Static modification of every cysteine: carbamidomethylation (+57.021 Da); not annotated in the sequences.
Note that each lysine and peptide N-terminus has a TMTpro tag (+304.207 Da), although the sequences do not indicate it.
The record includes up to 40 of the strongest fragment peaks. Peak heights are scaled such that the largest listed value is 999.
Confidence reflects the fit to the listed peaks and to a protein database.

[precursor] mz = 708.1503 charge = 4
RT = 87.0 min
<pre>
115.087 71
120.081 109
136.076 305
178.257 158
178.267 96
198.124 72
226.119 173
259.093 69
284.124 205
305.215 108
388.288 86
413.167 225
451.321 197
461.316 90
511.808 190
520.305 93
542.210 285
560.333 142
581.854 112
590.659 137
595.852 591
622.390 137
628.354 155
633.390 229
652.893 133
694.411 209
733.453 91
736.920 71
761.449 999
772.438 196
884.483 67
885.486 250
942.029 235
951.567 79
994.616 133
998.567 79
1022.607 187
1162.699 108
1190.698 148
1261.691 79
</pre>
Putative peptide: VFAFDAVSKPGMDYELK
Conf.: about even, 60%
Observed mass: 2828.572 Da
Peak labels: imm F (120.081) | imm Y (136.076) | cleaved tag (305.215) | y(1) (451.321) | b(3) (622.390) | b(5) (884.483)

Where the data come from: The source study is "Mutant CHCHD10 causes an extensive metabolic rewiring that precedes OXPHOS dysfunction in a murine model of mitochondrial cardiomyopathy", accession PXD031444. The biological source of the sample is Mus musculus. Proteins were digested with trypsin. For these measurements the instrument was Orbitrap Fusion Lumos and fragmentation was done by HCD.